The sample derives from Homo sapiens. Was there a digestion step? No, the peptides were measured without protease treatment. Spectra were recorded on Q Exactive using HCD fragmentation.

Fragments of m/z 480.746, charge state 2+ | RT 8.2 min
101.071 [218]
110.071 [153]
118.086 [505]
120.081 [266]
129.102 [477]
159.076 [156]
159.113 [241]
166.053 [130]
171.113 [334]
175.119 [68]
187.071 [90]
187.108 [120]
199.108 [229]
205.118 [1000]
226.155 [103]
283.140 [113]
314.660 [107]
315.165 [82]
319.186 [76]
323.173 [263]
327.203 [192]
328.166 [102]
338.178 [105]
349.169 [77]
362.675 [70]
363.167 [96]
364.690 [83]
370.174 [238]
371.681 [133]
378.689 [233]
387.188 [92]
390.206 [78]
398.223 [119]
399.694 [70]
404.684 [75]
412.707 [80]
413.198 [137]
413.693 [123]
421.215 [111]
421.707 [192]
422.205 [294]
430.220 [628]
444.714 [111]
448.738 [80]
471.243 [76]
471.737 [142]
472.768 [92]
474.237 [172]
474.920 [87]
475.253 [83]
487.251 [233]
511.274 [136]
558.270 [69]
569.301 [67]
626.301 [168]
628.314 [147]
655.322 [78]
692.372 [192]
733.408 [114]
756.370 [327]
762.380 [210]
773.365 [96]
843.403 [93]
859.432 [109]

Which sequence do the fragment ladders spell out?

Precursor (2+) at m/z 480.746: neutral mass 959.477 Da.

y-ion series, C-terminus onward, starting at 19.018 (water plus a proton):
y1 118.086: +99.068 = V
y2 205.118: +87.032 = S
y 487.251: +282.133 = an unresolved gap
y 762.380: +275.129 = a gap that could be F + Q, or K + M(+15.99)
y 859.432: +97.052 = P
Step from the last y ion to MH+: 101.05 = T

The b series is read from the N-terminus and starts from a proton (1.007):
b2 199.108: +198.101 = a gap that could be P + T
b3 327.203: +128.095 = K
b4 474.237: +147.034 = M(+15.99)
b6 628.314: +154.077 = a gap that could be G + P
b7 756.370: +128.056 = Q
b8 843.403: +87.033 = S
Taking water and the last b ion from MH+ leaves 99.07 = V

From these steps alone: TPKM(ox){154.077}QSV.

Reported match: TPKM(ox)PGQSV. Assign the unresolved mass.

Gap 154.077 -> PG (154.074)
Total: 959.475 Da calculated, 959.477 Da from the precursor.

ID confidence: 99%
Interpreted peaks:
101.071,imm(Q)
118.086,y1
171.113,a2
187.108,y2-H2O
199.108,b2
205.118,y2
226.155,PK internal
283.140,PGQ internal
314.660,b6(2+)
315.165,y3-H2O
327.203,b3
370.174,b7-NH3(2+)
378.689,b7(2+)
398.223,y8-CH4SO(2+)
413.198,b8-H2O(2+)
413.693,b8-NH3(2+)
421.215,y8-H2O(2+)
421.707,y8-NH3(2+)
422.205,b8(2+)
430.220,y8(2+)
471.737,prec-H2O(2+)
474.237,b4
487.251,y5
628.314,b6
655.322,PKM(ox)PGQ internal
692.372,b7-CH4SO
756.370,b7
762.380,y7
843.403,b8
859.432,y8